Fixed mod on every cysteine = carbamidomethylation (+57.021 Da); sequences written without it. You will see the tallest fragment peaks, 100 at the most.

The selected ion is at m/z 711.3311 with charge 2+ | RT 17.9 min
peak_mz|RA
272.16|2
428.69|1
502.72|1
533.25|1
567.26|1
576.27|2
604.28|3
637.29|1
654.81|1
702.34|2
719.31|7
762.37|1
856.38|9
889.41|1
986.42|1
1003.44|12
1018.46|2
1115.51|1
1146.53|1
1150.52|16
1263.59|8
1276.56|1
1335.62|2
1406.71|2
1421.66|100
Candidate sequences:
- SAIFFHDAEQEK: near certain, 99%
Mods: none
Elemental formula: C64H92N16O21
Monoisotopic mass: 1420.6623 Da
Share of listed intensity explained: 93%
From protein: peptide-methionine (S)-S-oxide reductase (PDIGIT_LOCUS7755, A0A9W4UEV1)
Position in protein: 125-136
Organism: Periconia digitata
Precursor neutral mass: 1420.648 Da
Explained peaks:
ion	m/z
b3	272.16
y7++	428.69
y4	533.25
y9-NH3++	567.26
y5	604.28
prec-H2O++	702.34
y6	719.31
y7	856.38
b8	889.41
y8-NH3	986.42
y8	1003.44
b9	1018.46
b10	1146.53
y9	1150.52
y10	1263.59
prec	1421.66

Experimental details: Species sampled: Periconia digitata. Sample conditions: strain: Y3 (CNCM I-4278); material: mycelium. Cleaved with trypsin. Analysis was carried out on timsTOF Pro.